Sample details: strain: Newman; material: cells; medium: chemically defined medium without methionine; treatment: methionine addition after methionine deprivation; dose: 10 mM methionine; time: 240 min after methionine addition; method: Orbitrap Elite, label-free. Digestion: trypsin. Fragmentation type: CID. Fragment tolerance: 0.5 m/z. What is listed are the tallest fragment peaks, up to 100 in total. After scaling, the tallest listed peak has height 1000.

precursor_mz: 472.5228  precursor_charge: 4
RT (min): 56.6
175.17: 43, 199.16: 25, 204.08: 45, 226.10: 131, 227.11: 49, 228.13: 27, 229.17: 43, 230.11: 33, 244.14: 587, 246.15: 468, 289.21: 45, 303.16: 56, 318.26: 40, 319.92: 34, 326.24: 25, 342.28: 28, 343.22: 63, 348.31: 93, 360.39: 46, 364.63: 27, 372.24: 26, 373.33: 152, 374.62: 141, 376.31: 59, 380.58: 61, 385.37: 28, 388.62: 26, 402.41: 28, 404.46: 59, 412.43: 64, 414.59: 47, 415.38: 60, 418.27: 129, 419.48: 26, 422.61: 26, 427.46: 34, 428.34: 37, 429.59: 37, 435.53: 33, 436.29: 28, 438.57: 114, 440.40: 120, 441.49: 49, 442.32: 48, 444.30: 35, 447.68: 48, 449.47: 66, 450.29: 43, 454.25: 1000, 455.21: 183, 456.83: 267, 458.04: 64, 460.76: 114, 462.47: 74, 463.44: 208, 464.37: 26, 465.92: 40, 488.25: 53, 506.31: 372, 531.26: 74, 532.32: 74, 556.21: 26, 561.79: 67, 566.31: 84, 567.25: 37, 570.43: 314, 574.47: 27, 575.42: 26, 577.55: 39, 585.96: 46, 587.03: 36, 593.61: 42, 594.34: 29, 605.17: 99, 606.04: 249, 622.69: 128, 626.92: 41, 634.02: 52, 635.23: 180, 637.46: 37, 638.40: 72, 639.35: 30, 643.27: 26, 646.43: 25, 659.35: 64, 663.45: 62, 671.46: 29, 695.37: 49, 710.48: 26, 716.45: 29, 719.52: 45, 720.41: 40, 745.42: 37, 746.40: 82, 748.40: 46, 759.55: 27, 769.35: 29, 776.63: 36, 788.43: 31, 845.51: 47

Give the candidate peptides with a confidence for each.
REGYELQVSKPQVIIK (98%)

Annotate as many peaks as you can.
y3 at 373.33, y8^2 at 456.83, y10^2 at 570.43, b3 at 343.22, b5 at 635.23, b6 at 748.40, y4-H2O at 454.25, b6^2 or y10-H2O^3 at 374.62, b4 or y9^2 at 506.31, y4-H2O 13C at 455.21

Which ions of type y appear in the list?
y3, y8 and y10.

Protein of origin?
Large ribosomal subunit assembly factor BipA (bipA, A0A0H3KC48), residues 378 to 393.

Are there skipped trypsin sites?
Missed after R1; count 1.

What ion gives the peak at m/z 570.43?
The ion at m/z 570.43 is y10^2, corresponding to the last 10 residues (QVSKPQVIIK), charge 2+.